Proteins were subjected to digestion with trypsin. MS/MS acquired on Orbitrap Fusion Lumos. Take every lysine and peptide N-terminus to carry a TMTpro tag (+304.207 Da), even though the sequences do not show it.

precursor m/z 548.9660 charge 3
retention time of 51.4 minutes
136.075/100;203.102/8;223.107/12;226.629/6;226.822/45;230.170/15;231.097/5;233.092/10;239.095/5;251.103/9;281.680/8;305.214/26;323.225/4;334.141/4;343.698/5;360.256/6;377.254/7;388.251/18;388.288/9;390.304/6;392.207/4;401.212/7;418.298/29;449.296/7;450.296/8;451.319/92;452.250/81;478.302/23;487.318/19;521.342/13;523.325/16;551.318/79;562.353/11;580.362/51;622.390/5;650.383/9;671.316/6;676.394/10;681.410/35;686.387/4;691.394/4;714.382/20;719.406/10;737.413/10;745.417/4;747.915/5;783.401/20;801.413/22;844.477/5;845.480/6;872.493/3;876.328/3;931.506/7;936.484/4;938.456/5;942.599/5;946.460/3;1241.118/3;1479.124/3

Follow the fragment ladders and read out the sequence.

Precursor m/z 548.9660 at 3+ works out to 1643.876 Da neutral mass.

The y series goes from the C-terminus, and its starting value is water plus a proton (19.018):
y1 451.319: +432.301 = K(+304.21)
y2 580.362: +129.043 = E
y3 681.410: +101.048 = T
y4 844.477: +163.067 = Y
y5 931.506: +87.029 = S
Last y -> MH+ (whole peptide): 713.38 = a gap that this step does not resolve

b series, read from the N-terminus, beginning at a proton (1.007):
b1 452.250: +451.243 = M(+15.99) with the terminal +304.21
b2 551.318: +99.068 = V
b3 714.382: +163.064 = Y
b4 801.413: +87.031 = S

Match: M(+15.99)VYSYTEK, calculated mass 1643.873 Da.

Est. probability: 0.99
Labelled peaks:
- 451.319: y1
- 580.362: y2
- 681.410: y3
- 844.477: y4
- 931.506: y5
- 452.250: b1
- 551.318: b2
- 714.382: b3
- 801.413: b4
- 562.353: y2-18
- 281.680: y2-18^2
- 487.318: b2-64
- 650.383: b3-64
- 737.413: b4-64
- 783.401: b4-18
- 946.460: b5-18
- 523.325: a2
- 686.387: a3
- 203.102: internal TE-28
- 223.107: internal YS-28
- 231.097: internal TE
- 233.092: internal YS-18
- 251.103: internal YS
- 136.075: Y immonium
- 305.214: cleaved tag
- 845.480: y4 iso1